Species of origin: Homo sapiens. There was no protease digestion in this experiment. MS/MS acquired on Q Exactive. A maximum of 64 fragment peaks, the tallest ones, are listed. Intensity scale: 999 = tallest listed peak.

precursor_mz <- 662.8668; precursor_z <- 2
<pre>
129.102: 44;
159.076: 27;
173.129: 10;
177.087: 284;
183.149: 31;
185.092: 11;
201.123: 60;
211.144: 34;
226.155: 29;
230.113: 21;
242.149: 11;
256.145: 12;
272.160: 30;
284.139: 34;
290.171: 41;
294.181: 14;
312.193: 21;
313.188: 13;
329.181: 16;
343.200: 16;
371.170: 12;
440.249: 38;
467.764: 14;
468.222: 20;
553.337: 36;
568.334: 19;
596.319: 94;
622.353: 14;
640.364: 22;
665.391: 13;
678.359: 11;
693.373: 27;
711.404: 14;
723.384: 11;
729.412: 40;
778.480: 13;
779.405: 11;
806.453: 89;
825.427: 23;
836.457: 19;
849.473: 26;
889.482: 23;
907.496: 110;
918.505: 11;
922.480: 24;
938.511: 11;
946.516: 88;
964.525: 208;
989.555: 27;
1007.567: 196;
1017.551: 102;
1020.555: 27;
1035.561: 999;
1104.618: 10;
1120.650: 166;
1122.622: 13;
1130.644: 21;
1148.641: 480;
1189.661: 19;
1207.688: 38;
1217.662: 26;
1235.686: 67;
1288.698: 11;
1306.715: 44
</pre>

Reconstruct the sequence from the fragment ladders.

The precursor ion at m/z 662.8668 carries charge 2+, so its neutral mass is 1323.719 Da.

We read the y series from the C-terminus, starting from water plus a proton (19.018):
y2 177.087: +158.069 = a mass that would fit A + S, or G + T
y3 290.171: +113.084 = L/I
y ion 729.412: +439.241 = an unread stretch
Last y -> MH+ (whole peptide): 595.31 = an unread stretch

b series, read from the N-terminus, beginning at a proton (1.007):
b2 226.155: +225.148 = a mass that would fit K + P
b3 313.188: +87.033 = S
b5 596.319: +283.131 = a mass that would fit P + W
b6 693.373: +97.054 = P
b7 806.453: +113.080 = L/I
b8 907.496: +101.043 = T
b9 964.525: +57.029 = G
b10 1035.561: +71.036 = A
b11 1148.641: +113.080 = L/I
b12 1235.686: +87.045 = S
MH+ - H2O - last b ion: 71.03 = A

Putting the steps together: {225.148}S{283.131}PLTGALSA. This is not a full sequence. Leu and Ile weigh the same, so both are written L.

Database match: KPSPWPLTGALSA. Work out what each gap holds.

225.148 Da is KP, whose residues add up to 225.148.
283.131 Da is PW, whose residues add up to 283.132.
Its calculated mass is 1323.719 Da, and the precursor gives 1323.719.

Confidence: 99%
Annotated peaks: y2 177.09, y3 290.17, y8 729.41, b2 226.16, b3 313.19, b5 596.32, b6 693.37, b7 806.45, b8 907.50, b9 964.53, b10 1035.56, b11 1148.64, b12 1235.69, y2-H2O 159.08, y3-H2O 272.16, y4-H2O 343.20, y8-H2O 711.40, b8-H2O 889.48, b9-H2O 946.52, b10-H2O 1017.55, b11-H2O 1130.64, b12-H2O 1217.66, a10 1007.57, a11 1120.65, a12 1207.69, int LS-CO 173.13, int PL-CO 183.15, int PS 185.09, int LS 201.12, int PL 211.14, int TGA 230.11, int GAL 242.15, int PW-CO 256.15, int PW 284.14, int PLT-H2O 294.18, int PLT 312.19, int GALS 329.18, int SPW 371.17, int PLTGA 440.25, int PSPW 468.22, int PLTGAL 553.34, int PSPWPL 678.36